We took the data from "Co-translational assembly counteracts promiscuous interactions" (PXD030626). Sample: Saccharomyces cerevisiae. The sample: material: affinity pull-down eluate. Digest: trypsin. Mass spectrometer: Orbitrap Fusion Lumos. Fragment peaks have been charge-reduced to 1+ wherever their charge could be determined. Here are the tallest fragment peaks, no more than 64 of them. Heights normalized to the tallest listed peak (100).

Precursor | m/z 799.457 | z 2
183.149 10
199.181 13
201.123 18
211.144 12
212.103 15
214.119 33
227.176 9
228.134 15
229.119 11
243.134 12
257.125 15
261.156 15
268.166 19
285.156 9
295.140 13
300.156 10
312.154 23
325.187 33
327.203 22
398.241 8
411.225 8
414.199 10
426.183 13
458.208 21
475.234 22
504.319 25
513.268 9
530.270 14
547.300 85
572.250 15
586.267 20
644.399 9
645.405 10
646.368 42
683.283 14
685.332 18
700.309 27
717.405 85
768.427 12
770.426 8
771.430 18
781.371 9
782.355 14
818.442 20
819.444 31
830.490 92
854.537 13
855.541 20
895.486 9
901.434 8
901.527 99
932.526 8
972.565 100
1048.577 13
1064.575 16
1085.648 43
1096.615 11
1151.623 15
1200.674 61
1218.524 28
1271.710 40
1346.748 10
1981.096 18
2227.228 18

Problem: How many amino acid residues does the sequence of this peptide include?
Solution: 16 residues.

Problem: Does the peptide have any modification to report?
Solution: None to report.

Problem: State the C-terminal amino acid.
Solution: Arginine [R].

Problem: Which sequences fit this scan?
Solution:
* VNLADLAALAVPAGFR | secure, 99%

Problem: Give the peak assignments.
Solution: y5 at 547.30; y6 at 646.37; y7 at 717.41; y8 at 830.49; y9 at 901.53; y10 at 972.57; y11 at 1085.65; y12 at 1200.67; y13 at 1271.71; b2 at 214.12; b3 at 327.20; b4 at 398.24; b5 at 513.27; b8 at 768.43; y5-NH3 at 530.27; int DL-CO at 201.12; int NL at 228.13; int DL at 229.12; int AVP at 268.17; int LAD at 300.16; int VPAG at 325.19; int NLAD at 414.20